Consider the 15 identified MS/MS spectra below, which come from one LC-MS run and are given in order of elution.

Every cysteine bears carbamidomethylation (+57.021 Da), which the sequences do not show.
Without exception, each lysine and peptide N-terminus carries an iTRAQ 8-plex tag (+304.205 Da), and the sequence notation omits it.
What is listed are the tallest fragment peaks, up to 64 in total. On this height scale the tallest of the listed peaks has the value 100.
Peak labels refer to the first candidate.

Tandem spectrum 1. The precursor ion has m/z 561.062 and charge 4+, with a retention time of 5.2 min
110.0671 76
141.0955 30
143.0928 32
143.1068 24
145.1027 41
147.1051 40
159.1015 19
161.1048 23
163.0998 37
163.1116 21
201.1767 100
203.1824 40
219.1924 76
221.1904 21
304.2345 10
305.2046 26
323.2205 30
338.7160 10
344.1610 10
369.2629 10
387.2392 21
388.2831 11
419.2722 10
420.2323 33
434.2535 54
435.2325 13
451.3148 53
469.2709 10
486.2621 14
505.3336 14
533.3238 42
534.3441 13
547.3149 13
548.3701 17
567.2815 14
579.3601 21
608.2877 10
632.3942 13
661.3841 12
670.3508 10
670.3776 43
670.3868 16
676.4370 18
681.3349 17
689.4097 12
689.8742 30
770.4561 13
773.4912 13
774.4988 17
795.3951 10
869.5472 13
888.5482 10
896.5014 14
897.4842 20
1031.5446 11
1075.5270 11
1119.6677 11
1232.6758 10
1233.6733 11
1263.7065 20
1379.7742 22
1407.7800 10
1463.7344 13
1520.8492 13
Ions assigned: 451.3148 [y1], 676.4370 [y3], 338.7160 [y3 2+], 773.4912 [y4], 387.2392 [y4 2+], 434.2535 [b1], 533.3238 [b2], 670.3868 [b3], 505.3336 [a2]
Assignment: EVHVQVTHSM[+15.9949]PPQK
Chance of being right: 0.90
Cleavages seen: 6 of 13

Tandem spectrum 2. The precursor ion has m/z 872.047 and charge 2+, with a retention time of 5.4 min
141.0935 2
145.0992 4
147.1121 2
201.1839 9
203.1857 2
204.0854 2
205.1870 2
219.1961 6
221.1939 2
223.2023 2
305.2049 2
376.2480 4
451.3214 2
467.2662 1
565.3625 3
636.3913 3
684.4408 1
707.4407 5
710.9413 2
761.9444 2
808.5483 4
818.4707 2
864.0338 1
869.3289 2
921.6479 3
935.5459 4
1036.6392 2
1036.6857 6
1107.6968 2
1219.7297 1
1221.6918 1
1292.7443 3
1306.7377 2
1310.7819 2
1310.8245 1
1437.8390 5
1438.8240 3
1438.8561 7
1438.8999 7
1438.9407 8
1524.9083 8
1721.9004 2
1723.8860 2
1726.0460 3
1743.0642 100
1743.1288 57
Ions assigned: 451.3214 [y1], 565.3625 [y2], 636.3913 [y3], 707.4407 [y4], 935.5459 [y6], 376.2480 [b1], 808.5483 [b2], 921.6479 [b3], 1107.6968 [b5]
Assignment: AKLDAANK
Chance of being right: 0.90
Cleavages seen: 7 of 7

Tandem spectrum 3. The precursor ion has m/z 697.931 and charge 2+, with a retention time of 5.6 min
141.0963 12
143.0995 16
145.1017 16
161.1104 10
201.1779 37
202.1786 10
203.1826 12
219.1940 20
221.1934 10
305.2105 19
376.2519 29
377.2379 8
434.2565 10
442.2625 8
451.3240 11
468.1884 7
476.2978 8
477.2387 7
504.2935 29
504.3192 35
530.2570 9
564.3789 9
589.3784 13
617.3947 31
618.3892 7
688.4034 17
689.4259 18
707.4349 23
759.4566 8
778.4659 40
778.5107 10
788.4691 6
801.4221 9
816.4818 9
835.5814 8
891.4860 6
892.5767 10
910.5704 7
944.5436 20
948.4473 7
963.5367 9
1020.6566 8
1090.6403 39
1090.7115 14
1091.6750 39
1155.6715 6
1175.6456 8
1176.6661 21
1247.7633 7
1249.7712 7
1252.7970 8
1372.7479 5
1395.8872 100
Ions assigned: 451.3240 [y1], 707.4349 [y4], 778.4659 [y5], 376.2519 [b1], 617.3947 [b3], 759.4566 [b5], 816.4818 [b6], 944.5436 [b7], 618.3892 [y3-H2O], 689.4259 [parent-NH3 2+], 305.2105 [whole tag]
Assignment: AQIAAGQK
Chance of being right: 0.98
Cleavages seen: 6 of 7

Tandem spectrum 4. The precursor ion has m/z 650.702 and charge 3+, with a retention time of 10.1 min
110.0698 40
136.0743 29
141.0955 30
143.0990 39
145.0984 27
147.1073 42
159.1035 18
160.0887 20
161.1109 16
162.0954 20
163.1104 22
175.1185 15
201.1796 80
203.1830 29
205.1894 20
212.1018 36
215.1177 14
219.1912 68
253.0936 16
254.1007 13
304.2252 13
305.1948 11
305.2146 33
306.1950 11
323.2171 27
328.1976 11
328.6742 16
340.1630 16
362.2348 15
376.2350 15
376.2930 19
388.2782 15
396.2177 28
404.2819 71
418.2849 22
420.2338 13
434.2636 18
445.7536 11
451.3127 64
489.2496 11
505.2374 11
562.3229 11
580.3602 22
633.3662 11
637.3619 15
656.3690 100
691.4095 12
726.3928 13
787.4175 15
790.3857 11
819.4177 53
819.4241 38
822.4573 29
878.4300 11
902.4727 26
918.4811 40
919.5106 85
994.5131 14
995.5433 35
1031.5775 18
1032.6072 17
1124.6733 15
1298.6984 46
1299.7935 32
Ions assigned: 451.3127 [y1], 580.3602 [y2], 822.4573 [y4], 919.5106 [y5], 1032.6072 [y6], 404.2819 [b1], 656.3690 [b3], 819.4241 [b4], 918.4811 [b5], 1031.5775 [b6], 902.4727 [y5-NH3], 376.2930 [a1], 110.0698 [H immonium], 136.0743 [Y immonium]
Assignment: VHDYVIPNQEK
Chance of being right: 0.99
Cleavages seen: 8 of 10

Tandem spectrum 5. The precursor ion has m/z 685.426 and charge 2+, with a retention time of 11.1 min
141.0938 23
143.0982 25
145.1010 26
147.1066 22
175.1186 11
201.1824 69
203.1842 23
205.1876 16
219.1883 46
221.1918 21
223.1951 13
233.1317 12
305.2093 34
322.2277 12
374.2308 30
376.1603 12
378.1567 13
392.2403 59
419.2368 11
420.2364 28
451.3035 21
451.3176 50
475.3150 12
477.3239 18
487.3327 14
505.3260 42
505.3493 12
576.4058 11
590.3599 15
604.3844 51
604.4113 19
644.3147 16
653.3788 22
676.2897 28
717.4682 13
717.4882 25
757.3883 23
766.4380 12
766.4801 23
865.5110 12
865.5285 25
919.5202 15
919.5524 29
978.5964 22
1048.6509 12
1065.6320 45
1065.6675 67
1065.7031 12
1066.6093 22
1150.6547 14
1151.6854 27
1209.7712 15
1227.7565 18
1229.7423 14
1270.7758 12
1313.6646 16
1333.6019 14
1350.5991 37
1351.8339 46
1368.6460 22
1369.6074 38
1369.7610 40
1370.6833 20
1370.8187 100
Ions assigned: 451.3176 [y1], 653.3788 [y3], 865.5285 [y5], 978.5964 [y6], 392.2403 [b1], 505.3260 [b2], 717.4882 [b4], 919.5524 [b6], 576.4058 [a3]
Assignment: SIVISDK
Chance of being right: 0.90
Cleavages seen: 4 of 6

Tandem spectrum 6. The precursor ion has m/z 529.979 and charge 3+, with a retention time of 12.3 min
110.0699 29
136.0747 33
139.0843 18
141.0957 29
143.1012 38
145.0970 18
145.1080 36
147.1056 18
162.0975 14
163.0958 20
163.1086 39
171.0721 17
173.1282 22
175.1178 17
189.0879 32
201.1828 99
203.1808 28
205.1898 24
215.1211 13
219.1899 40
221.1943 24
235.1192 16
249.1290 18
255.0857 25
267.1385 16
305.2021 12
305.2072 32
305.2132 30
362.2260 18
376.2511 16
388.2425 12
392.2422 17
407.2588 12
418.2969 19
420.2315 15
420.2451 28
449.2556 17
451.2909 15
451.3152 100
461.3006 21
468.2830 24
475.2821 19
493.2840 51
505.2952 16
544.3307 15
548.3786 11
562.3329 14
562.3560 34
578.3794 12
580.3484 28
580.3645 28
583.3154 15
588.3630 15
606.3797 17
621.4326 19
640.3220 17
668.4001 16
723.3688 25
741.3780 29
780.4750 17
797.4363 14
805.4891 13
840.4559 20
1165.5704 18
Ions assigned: 451.3152 [y1], 580.3645 [y2], 780.4750 [y4], 392.2422 [b1], 493.2840 [b2], 606.3797 [b3], 562.3560 [y2-H2O], 475.2821 [b2-H2O], 588.3630 [b3-H2O], 578.3794 [a3], 305.2132 [whole tag]
Assignment: STLTTSIEK
Chance of being right: 0.99
Cleavages seen: 6 of 8 | Species: Arachis hypogaea

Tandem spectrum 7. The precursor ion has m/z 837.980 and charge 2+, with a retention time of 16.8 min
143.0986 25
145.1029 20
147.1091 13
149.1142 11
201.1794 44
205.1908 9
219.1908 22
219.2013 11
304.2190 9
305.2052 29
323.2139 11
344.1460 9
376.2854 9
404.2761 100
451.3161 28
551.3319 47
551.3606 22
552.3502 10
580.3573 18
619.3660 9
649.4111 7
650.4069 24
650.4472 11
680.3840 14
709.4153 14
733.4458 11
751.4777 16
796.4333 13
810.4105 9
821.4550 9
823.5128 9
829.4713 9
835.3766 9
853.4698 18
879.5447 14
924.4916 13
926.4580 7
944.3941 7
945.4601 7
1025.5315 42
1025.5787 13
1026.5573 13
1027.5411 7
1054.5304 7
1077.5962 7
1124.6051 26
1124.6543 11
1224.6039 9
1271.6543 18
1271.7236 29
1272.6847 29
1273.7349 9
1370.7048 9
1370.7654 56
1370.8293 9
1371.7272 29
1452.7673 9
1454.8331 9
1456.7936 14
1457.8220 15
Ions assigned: 451.3161 [y1], 580.3573 [y2], 709.4153 [y3], 796.4333 [y4], 853.4698 [y5], 924.4916 [y6], 1025.5315 [y7], 1124.6051 [y8], 1271.6543 [y9], 404.2761 [b1], 650.4069 [b3], 751.4777 [b4], 733.4458 [b4-H2O], 1077.5962 [b8-H2O], 376.2854 [a1], 829.4713 [parent-NH3 2+]
Assignment: VFVTAGSEEK
Chance of being right: 0.99
Cleavages seen: 9 of 9

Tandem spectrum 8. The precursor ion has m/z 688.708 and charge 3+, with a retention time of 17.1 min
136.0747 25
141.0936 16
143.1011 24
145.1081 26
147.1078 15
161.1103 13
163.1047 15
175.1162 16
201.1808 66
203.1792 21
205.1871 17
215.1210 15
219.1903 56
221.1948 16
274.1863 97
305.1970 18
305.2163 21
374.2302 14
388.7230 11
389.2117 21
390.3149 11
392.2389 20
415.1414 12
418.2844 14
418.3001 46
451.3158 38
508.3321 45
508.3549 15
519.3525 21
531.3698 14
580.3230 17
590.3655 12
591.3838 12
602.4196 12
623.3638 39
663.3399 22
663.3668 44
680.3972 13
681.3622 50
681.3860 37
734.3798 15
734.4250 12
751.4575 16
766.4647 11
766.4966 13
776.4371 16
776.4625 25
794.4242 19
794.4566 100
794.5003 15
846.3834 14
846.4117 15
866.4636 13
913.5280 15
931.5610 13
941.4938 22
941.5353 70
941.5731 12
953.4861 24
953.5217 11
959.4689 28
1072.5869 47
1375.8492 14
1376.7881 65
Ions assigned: 451.3158 [y1], 508.3321 [y2], 623.3638 [y3], 866.4636 [y5], 953.4861 [y6], 392.2389 [b1], 580.3230 [b3], 681.3622 [b4], 794.4566 [b5], 941.5353 [b6], 734.3798 [y11-NH3 2+], 663.3668 [b4-H2O], 776.4371 [b5-H2O], 913.5280 [a6]
Assignment: STSTLFVASDQDGK
Chance of being right: 0.99
Cleavages seen: 10 of 13

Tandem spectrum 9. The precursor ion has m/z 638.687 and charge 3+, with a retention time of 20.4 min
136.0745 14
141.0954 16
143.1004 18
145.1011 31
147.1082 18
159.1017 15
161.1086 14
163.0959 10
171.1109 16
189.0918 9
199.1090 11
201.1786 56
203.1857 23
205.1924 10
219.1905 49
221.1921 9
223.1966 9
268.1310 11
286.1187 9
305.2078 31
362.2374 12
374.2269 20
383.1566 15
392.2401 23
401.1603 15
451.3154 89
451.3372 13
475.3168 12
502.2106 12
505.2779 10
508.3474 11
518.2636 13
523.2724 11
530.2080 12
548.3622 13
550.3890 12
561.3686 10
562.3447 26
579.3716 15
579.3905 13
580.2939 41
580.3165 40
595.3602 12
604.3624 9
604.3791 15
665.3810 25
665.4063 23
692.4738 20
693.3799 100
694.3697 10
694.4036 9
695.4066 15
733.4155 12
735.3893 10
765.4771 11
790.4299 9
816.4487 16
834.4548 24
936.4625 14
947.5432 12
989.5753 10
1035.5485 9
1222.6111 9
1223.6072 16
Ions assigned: 451.3154 [y1], 579.3716 [y2], 692.4738 [y3], 392.2401 [b1], 523.2724 [b2], 580.3165 [b3], 693.3799 [b4], 790.4299 [b5], 1222.6111 [b9], 562.3447 [y2-NH3], 505.2779 [b2-H2O], 401.1603 [internal-PTSD], 530.2080 [internal-PTSDE], 305.2078 [whole tag]
Assignment: SMGLPTSDELQK
Chance of being right: 0.99
Cleavages seen: 8 of 11

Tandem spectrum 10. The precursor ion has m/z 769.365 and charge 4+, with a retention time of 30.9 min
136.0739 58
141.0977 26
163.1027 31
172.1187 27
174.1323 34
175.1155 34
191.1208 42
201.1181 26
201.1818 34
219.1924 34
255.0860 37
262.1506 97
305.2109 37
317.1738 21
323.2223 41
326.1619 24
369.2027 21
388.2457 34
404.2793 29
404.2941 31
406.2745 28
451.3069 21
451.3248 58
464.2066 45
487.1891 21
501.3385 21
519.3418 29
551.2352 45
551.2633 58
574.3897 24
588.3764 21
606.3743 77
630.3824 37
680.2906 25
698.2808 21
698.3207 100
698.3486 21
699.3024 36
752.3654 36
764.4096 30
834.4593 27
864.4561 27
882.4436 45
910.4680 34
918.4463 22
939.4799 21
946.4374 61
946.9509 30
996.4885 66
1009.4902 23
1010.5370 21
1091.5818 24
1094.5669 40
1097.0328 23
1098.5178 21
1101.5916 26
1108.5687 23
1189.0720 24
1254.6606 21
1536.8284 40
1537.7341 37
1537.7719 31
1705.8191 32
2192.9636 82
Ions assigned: 175.1155 [y1], 262.1506 [y2], 464.2066 [y4], 551.2352 [y5], 698.3207 [y6], 882.4436 [y8], 519.3418 [b2], 606.3743 [b3], 834.4593 [b5], 1091.5818 [b7], 946.4374 [b14 2+], 2192.9636 [b17], 1189.0720 [b19 2+], 680.2906 [y6-H2O], 501.3385 [b2-H2O], 588.3764 [b3-H2O], 487.1891 [internal-YEGH], 136.0739 [Y immonium], 305.2109 [whole tag]
Assignment: TLSPMQEYEGHEQGVSDLAFSSDSR
Chance of being right: 0.90
Cleavages seen: 11 of 24

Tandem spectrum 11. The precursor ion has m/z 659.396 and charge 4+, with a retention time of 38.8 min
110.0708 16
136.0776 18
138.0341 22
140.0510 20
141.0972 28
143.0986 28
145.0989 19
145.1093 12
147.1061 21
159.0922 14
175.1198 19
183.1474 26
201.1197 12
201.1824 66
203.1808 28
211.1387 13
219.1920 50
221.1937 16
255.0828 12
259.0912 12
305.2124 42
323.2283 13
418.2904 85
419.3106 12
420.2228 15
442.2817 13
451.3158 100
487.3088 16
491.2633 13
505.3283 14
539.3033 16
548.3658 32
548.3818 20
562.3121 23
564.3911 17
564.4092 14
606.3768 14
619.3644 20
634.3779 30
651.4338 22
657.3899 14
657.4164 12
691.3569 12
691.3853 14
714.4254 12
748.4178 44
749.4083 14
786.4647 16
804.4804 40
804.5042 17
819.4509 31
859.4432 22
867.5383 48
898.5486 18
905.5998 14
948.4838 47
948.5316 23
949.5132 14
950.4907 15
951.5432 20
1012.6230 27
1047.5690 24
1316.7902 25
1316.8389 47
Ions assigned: 451.3158 [y1], 548.3658 [y2], 418.2904 [b1], 505.3283 [b2], 634.3779 [b3], 804.4804 [b5], 951.5432 [b6], 487.3088 [b2-H2O], 786.4647 [b5-H2O], 606.3768 [a3], 305.2124 [whole tag]
Assignment: LSELGFATSSKPIFPK
Chance of being right: 0.90
Cleavages seen: 7 of 15 | Species: Arachis hypogaea

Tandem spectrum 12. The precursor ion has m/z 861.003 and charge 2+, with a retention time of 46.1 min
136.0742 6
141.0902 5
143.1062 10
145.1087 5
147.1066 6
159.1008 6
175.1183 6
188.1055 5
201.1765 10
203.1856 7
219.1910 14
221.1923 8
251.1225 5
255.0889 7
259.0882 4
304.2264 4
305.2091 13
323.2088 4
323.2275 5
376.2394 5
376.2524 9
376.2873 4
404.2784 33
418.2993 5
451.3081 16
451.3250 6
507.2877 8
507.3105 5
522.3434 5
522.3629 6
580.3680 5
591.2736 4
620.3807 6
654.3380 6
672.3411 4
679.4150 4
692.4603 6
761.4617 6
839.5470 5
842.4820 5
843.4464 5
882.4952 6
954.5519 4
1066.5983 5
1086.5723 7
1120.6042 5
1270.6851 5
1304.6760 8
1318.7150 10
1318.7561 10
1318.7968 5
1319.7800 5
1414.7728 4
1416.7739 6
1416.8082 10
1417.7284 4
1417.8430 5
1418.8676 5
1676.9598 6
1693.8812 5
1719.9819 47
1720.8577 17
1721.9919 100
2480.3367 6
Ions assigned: 451.3250 [y1], 522.3629 [y2], 692.4603 [y4], 839.5470 [y5], 954.5519 [y6], 376.2524 [b1], 507.2877 [b2], 1086.5723 [b7], 1270.6851 [b9]
Assignment: AMFIDFGLAK
Chance of being right: 0.90
Cleavages seen: 8 of 9

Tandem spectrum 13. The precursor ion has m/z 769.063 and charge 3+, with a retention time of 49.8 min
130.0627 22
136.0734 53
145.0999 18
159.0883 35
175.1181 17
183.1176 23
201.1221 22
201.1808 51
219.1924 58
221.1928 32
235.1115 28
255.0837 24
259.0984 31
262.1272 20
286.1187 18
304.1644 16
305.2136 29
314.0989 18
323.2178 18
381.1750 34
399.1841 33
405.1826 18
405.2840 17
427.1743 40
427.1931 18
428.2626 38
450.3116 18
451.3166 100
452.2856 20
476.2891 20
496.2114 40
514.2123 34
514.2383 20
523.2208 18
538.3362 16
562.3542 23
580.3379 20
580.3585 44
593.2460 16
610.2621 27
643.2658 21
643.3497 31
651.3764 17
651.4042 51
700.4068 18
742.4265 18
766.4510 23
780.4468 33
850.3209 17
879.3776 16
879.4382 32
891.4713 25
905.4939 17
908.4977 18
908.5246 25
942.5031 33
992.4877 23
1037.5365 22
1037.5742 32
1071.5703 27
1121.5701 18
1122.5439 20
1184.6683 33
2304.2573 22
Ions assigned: 175.1181 [y1], 428.2626 [y4], 643.3497 [y6], 742.4265 [y7], 942.5031 [y9], 992.4877 [b6], 305.2136 [whole tag]
Assignment: SDEGWLELEEAVQSGPVR
Chance of being right: 0.90
Cleavages seen: 6 of 17

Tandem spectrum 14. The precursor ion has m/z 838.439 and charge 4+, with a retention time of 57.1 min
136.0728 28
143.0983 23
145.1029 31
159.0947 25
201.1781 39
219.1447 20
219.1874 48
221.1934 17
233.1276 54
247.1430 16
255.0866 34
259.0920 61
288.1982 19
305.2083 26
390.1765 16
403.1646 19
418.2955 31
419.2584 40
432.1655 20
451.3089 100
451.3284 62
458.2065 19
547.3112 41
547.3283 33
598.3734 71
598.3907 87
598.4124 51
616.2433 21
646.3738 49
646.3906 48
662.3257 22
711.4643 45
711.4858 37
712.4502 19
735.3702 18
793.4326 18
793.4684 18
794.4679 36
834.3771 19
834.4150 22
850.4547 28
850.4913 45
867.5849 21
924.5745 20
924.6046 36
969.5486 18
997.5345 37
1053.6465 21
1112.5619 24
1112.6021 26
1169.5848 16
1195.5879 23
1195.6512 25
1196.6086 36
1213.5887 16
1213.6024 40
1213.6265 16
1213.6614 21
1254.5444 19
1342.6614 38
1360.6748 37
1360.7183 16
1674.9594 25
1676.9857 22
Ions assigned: 451.3089 [y1], 598.3907 [y2], 711.4643 [y3], 924.5745 [y6], 419.2584 [b1], 547.3112 [b2], 646.3906 [b3], 793.4326 [b4], 850.4547 [b5], 997.5345 [b6], 1112.5619 [b7], 1213.6265 [b8], 1360.6748 [b9], 1195.5879 [b8-H2O], 1342.6614 [b9-H2O], 136.0728 [Y immonium], 305.2083 [whole tag]
Assignment: NQVFGFDTFFVTSQDPYEGGVLFK
Chance of being right: 0.90
Cleavages seen: 13 of 23

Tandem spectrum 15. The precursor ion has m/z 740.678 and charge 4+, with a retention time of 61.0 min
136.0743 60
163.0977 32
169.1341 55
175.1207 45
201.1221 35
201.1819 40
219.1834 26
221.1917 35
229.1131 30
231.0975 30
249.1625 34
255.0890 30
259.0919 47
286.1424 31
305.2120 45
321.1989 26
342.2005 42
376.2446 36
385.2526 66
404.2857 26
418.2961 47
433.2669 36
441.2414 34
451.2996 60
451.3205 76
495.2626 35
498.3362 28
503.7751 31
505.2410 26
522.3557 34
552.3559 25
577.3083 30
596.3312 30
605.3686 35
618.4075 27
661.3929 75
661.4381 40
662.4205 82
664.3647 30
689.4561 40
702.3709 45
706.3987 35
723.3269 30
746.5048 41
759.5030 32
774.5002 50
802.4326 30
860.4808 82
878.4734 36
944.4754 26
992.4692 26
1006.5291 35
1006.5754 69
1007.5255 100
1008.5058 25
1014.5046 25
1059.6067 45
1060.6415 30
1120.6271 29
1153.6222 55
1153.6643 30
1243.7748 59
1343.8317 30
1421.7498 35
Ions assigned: 175.1207 [y1], 385.2526 [y3], 498.3362 [y4], 661.3929 [y5], 774.5002 [y6], 1059.6067 [y9], 433.2669 [b1], 706.3987 [b4], 878.4734 [b6], 1007.5255 [b7], 1120.6271 [b8], 1421.7498 [b11], 860.4808 [b6-H2O], 342.2005 [internal-DLI], 136.0743 [Y immonium], 305.2120 [whole tag]
Assignment: QTATATEIATEPVVALGDLIYIPLR
Chance of being right: 0.99
Cleavages seen: 12 of 24 | Species: Arachis hypogaea

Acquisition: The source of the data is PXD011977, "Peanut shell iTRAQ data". Organism of origin: Arachis hypogaea. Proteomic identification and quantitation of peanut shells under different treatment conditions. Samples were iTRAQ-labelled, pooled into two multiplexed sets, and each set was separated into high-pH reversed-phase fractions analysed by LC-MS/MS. Conditions of this sample: run type: fraction series; material: shell; extract: high-pH reversed-phase peptide fraction; itraq channels: mixed treatment conditions. Proteolysis was carried out with trypsin. The mass spectrometer used for acquisition was TripleTOF 5600.